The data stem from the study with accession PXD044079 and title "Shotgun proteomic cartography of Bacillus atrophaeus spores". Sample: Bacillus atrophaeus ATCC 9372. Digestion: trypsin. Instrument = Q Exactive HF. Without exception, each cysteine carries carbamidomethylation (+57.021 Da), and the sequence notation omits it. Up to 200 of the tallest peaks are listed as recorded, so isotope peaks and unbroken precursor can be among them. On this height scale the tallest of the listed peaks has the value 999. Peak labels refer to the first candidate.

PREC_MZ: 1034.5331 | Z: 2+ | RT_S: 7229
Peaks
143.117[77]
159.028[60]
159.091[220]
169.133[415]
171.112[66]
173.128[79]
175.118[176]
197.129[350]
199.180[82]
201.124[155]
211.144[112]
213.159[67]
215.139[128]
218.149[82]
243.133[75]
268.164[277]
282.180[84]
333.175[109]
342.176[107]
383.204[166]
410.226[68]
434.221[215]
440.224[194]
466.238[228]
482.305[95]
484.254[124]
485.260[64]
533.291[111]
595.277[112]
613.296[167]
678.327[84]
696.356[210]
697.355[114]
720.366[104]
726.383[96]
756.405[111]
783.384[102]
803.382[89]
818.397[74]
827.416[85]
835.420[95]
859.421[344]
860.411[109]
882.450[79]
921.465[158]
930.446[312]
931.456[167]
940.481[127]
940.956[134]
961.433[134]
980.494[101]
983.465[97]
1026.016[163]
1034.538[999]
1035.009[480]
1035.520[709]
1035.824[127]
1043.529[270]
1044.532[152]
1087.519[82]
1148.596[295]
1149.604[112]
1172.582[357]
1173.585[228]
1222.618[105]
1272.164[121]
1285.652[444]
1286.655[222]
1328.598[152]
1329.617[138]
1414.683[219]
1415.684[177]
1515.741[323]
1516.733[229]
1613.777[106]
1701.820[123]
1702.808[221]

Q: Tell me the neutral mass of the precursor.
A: Mass (neutral) 2067.052 Da, computed as (m/z − 1.00728) × 2.

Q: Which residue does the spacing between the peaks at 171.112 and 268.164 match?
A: Peak-to-peak difference 97.052; matches proline (P), residue mass 97.053.

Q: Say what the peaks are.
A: 143.117 -> a2; 159.091 -> imm(W); 169.133 -> PV-CO internal; 171.112 -> b2; 197.129 -> PV internal; 201.124 -> y2-NH3; 211.144 -> IP internal; 215.139 -> EI-CO internal; 218.149 -> y2; 243.133 -> EI internal; 268.164 -> b3; 333.175 -> y3; 383.204 -> PVW internal; 434.221 -> y4; 484.254 -> PVWT internal; 485.260 -> EIEL internal; 533.291 -> y5; 613.296 -> PVWTE internal; 696.356 -> y6; 697.355 -> y6 13C; 726.383 -> PVWTEI internal; 783.384 -> b7; 859.421 -> y7; 930.446 -> y8; 931.456 -> y8 13C; 940.481 -> y16-H2O++; 940.956 -> y16-NH3++; 1026.016 -> precursor-NH3++; 1043.529 -> y9; 1044.532 -> y9 13C; 1172.582 -> y10; 1173.585 -> y10 13C; 1285.652 -> y11; 1286.655 -> y11 13C; 1414.683 -> y12; 1415.684 -> y12 13C; 1515.741 -> y13; 1516.733 -> y13 13C; 1701.820 -> y14

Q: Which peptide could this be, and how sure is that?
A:
  GIPVWTEIELAYYVTDAK [0.99]